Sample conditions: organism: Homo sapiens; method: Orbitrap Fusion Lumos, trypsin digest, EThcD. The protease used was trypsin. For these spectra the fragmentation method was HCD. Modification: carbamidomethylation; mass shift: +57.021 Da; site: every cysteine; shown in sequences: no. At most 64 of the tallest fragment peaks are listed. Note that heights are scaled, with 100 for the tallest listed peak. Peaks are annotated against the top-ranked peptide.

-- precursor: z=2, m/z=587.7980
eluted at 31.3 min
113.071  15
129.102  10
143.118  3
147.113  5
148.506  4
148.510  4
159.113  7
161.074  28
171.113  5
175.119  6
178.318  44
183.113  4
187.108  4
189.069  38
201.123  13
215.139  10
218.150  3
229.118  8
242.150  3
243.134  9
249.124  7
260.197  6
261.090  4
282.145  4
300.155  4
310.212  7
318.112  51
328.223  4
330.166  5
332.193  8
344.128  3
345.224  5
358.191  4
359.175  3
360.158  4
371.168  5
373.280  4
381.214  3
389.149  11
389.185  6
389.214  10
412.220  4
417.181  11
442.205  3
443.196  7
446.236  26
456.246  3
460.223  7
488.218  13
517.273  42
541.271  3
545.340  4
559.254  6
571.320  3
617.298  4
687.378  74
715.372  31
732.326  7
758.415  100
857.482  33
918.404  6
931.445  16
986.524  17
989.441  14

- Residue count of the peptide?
  14 residues in total.

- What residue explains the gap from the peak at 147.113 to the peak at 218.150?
  The match is alanine (A): gap 71.037, residue mass 71.037.

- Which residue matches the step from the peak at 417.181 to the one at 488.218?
  A difference of 71.037 is observed; it matches alanine (A), residue mass 71.037.

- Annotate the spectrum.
  y(1)-H2O = 129.102 | VA-CO internal = 143.118 | y(1) = 147.113 | a(2) = 161.074 | VA internal = 171.113 | b(2) = 189.069 | y(2)-NH3 = 201.123 | y(2) = 218.150 | EV internal = 229.118 | AVA internal = 242.150 | ME internal = 261.090 | EVA-H2O internal = 282.145 | EVA internal = 300.155 | b(3) = 318.112 | y(4) = 332.193 | MEV internal = 360.158 | a(4) = 389.185 | y(5) = 389.214 | b(4) = 417.181 | y(6) = 446.236 | a(5) = 460.223 | b(5) = 488.218 | y(7) = 517.273 | y(9) = 687.378 | y(10) = 758.415 | y(11) = 857.482 | y(12) = 986.524

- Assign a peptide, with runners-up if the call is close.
  GMEVAVAAGGGGAK
Match probability: 0.99

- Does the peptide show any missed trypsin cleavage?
  None present.